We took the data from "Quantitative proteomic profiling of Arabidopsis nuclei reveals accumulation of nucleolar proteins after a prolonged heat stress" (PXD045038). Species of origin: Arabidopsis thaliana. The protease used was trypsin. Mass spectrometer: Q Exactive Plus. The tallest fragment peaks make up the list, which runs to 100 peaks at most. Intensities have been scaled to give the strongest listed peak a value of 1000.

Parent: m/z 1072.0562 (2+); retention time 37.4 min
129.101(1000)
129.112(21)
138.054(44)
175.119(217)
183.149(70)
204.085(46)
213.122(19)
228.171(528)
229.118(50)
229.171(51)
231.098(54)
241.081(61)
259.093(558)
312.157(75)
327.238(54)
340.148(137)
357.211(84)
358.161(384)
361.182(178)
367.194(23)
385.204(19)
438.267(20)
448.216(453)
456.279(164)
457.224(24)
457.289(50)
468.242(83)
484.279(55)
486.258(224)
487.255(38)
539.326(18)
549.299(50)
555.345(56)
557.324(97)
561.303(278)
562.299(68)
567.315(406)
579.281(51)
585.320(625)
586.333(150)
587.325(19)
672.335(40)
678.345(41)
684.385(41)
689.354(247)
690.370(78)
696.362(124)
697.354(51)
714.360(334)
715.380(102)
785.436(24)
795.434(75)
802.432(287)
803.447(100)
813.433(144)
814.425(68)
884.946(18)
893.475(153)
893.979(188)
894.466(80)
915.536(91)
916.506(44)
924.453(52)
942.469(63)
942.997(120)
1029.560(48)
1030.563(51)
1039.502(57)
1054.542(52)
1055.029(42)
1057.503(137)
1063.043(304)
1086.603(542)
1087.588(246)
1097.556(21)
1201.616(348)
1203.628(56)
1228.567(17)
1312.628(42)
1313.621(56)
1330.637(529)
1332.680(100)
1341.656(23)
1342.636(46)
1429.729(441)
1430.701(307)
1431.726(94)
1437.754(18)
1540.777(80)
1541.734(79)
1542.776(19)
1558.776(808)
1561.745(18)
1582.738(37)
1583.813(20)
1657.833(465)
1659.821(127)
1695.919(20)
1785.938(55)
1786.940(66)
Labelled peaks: y1 (175.119) | y3 (361.182) | y4 (448.216) | y5 (561.303) | y6 (689.354) | y7 (802.432) | y8 (915.536) | y9 (1029.560) | y10 (1086.603) | y11 (1201.616) | y12 (1330.637) | y13 (1429.729) | y13^2 (715.380) | y14 (1558.776) | y15 (1657.833) | y16 (1785.938) | y16^2 (893.475) | y17^2 (942.997) | b2 (259.093) | b3 (358.161) | b4 (486.258) | b5 (585.320) | b6 (714.360) | b7 (813.433) | b8 (942.469) | b9 (1057.503) | b11 (1228.567) | b12 (1341.656) | y6-NH3 (672.335) | y12-H2O (1312.628) | y12-NH3 (1313.621) | y14-H2O (1540.777) | y14-NH3 (1541.734) | y16-NH3^2 (884.946) | b2-H2O (241.081) | b3-H2O (340.148) | b4-H2O (468.242) | b5-H2O (567.315) | b6-H2O (696.362) | b7-H2O (795.434) | b8-H2O (924.453) | b9-H2O (1039.502) | a2 (231.098) | a7 (785.436) | prec-H2O^2 (1063.043) | internal VK (228.171) | internal EV (229.118) | internal VKV (327.238) | internal EVK (357.211) | internal EVKV (456.279) | imm R (129.112) | y16^2 isotope (893.979) | y9 isotope (1030.563) | y16 isotope (1786.940)
Proposed peptide: EEVKVEVEDGNILQISGER (99%)
Modified residues: none
Chemical formula: C90H151N25O35
Explained intensity: 74%
Bond coverage: 16 of 18
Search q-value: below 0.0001
Precursor neutral mass: 2142.098 Da
Order not fixed by the main ion series: G17-E18